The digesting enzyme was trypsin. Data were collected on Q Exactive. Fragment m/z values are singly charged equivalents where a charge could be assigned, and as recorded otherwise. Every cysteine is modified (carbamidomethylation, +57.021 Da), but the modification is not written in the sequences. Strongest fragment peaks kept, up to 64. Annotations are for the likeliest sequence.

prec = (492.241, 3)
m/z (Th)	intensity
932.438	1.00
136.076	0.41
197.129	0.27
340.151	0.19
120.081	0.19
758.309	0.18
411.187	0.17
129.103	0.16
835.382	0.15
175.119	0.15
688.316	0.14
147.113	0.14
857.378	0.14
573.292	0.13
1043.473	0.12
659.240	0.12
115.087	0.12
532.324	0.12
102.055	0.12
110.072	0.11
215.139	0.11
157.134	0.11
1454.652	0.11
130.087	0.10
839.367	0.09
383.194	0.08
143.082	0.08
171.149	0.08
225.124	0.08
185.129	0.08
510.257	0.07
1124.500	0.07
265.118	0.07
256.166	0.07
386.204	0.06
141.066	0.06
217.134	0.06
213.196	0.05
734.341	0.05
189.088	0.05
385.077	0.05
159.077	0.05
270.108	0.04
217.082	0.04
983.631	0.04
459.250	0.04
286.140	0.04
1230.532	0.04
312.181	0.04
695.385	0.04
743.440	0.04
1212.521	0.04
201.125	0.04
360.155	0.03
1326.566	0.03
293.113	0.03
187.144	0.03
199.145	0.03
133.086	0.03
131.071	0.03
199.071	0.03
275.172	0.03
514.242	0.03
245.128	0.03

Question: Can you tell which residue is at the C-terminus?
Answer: Arginine, written R.

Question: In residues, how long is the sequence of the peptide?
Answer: 13 amino acid residues.

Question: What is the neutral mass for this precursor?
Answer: Multiplying (m/z − 1.00728) by 3 gives a neutral mass of 1473.701 Da.

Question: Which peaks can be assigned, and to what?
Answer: y1 175.119; y2 312.181; y3 459.250; y4 573.292; y5 688.316; y6 835.382; y7 932.438; b2 143.082; b3 256.166; y8-H2O 1043.473; a2 115.087; int(PFD) 360.155; E immonium 102.055; H immonium 110.072; F immonium 120.081

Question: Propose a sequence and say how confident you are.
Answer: AAIASEPFDNFHR
P(correct): 0.99